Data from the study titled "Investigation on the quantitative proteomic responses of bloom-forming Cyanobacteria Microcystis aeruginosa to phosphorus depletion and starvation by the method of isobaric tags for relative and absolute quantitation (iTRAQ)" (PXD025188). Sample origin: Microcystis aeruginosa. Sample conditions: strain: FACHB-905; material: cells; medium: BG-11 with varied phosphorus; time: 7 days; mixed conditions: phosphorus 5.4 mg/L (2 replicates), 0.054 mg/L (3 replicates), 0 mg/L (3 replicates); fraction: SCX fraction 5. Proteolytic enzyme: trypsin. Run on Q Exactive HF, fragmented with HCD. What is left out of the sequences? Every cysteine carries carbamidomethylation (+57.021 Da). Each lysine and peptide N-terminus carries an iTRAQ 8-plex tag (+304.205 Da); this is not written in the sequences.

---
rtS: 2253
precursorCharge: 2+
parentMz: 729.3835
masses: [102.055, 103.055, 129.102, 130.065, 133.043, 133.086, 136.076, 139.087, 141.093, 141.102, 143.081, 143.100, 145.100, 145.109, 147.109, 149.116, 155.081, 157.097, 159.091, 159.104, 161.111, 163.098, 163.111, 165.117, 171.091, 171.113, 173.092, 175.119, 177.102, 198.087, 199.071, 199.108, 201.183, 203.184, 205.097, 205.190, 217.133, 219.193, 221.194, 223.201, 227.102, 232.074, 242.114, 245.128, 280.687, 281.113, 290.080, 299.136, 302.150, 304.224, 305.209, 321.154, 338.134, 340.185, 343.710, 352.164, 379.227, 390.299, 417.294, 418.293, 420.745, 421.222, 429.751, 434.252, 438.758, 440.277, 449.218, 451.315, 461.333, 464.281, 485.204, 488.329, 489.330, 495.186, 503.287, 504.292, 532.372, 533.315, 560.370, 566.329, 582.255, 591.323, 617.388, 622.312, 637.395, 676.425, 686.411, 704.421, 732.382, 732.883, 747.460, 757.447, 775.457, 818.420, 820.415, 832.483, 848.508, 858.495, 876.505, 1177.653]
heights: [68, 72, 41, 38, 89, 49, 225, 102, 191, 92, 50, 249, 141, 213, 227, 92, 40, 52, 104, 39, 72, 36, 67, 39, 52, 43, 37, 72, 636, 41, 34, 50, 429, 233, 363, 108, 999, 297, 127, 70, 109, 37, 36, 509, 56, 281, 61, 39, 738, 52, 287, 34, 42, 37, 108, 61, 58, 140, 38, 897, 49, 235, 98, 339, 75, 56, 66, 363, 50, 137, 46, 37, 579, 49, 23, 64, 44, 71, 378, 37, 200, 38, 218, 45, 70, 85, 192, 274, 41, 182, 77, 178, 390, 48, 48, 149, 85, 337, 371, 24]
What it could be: {"LAAGSATPFGFD": "99%"}
Monoisotopic mass: 1456.7505 Da
Error: +1.3 ppm
Cleavages seen: 10 of 11
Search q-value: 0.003
Source protein: Porin type major outer membrane protein (MAE_06090, B0JPC0)
Position in protein: 241-252
Taxon: Microcystis aeruginosa
Peptide ends: one end was not made by the enzyme
Order not shown by the fragments: F11-D12
Annotation:
281.113 → y2
338.134 → y3
485.204 → y4
582.255 → y5
418.293 → b1
489.330 → b2
560.370 → b3
617.388 → b4
704.421 → b5
775.457 → b6
876.505 → b7
1177.653 → b10
686.411 → b5-H2O
757.447 → b6-H2O
858.495 → b7-H2O
390.299 → a1
461.333 → a2
532.372 → a3
676.425 → a5
747.460 → a6
848.508 → a7
302.150 → int PFG
352.164 → int FGF
449.218 → int PFGF
305.209 → intact tag